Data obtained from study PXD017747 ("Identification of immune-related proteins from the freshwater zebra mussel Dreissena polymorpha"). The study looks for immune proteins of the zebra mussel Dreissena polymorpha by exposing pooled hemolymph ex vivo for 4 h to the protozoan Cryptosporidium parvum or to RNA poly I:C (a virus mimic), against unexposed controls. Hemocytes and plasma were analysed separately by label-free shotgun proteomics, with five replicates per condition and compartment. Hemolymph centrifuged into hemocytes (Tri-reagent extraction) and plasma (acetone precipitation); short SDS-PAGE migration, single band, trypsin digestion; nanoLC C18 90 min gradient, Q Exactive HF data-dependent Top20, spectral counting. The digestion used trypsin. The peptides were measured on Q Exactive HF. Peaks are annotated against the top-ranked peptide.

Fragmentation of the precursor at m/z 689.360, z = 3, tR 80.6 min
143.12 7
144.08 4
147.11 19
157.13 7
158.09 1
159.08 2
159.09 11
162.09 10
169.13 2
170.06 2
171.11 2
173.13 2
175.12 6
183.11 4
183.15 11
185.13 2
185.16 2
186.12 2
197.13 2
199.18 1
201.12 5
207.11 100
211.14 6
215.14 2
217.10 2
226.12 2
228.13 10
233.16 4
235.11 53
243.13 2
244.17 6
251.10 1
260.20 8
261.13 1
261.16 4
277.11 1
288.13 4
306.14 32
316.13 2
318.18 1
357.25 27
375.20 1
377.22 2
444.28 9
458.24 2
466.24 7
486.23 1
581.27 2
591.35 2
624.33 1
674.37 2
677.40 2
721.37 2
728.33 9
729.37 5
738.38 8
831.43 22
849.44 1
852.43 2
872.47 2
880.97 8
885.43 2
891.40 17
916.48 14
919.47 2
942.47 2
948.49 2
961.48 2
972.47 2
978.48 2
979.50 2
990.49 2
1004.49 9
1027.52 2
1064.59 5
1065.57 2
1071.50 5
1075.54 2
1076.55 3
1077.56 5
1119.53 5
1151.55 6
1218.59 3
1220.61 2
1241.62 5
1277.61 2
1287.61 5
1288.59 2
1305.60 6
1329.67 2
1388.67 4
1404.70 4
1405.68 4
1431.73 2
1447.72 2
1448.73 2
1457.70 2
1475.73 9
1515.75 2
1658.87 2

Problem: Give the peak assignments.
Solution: 143.12 (int. AV-CO); 147.11 (y1); 159.09 (immonium W); 171.11 (int. AV); 183.15 (int. PL-CO); 207.11 (a2); 211.14 (int. PL); 217.10 (b2-H2O); 235.11 (b2); 260.20 (y2); 288.13 (b3-H2O); 306.14 (b3); 316.13 (int. WE); 318.18 (int. FAV); 357.25 (y3); 444.28 (y4); 591.35 (y5); 624.33 (y10²⁺); 729.37 (b12-H2O²⁺); 738.38 (y12²⁺); 831.43 (y13²⁺); 849.44 (y7); 880.97 (y14²⁺); 916.48 (y15²⁺); 978.48 (y8); 1329.67 (b11-NH3); 1447.72 (a12); 1448.73 (a12 13C); 1457.70 (b12-H2O); 1475.73 (b12)

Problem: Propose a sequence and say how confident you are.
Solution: SFAVWEVLREEEFSPLK
Confidence: confident

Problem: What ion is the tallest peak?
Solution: The ion a2 accounts for m/z 207.11: the first 2 residues (SF), charge 1+, minus CO.

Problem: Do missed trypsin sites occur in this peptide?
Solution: The missed-cleavage count is 1, with no cut after R9.